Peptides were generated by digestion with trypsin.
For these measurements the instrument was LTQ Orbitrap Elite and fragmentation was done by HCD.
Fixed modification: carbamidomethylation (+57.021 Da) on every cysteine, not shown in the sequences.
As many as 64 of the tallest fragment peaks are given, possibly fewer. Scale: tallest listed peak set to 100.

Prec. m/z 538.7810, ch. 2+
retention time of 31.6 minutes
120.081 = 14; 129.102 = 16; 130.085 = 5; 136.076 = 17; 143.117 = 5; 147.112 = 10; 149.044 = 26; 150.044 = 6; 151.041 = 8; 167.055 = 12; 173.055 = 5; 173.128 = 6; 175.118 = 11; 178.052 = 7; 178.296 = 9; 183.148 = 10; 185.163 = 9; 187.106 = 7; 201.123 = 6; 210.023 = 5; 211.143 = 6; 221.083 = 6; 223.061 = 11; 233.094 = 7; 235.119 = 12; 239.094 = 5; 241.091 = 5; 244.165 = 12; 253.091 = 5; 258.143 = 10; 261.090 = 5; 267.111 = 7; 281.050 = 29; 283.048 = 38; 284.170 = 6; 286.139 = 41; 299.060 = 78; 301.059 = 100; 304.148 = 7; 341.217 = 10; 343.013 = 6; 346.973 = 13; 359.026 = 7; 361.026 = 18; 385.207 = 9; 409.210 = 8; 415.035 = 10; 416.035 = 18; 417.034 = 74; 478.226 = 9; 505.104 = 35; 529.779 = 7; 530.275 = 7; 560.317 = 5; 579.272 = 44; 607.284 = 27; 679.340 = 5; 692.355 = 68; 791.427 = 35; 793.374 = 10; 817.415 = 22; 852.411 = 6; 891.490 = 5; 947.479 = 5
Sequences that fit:
#1 DGLVITSTDR (confidence 0.99)
Modified residues: none; Molecular formula: C44H77N13O18; Bonds covered: 6 of 9; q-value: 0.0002; Residues the ladder does not order: D1-G2, S7-D9
Annotated peaks: y6 = 692.355 | y5 = 579.272 | b3 = 286.139 | y7 = 791.427 | y1 = 175.118 | a3 = 258.143 | b4 = 385.207 | y4 = 478.226 | precursor-NH3++ = 530.275 | precursor-H2O++ = 529.779 | b2 = 173.055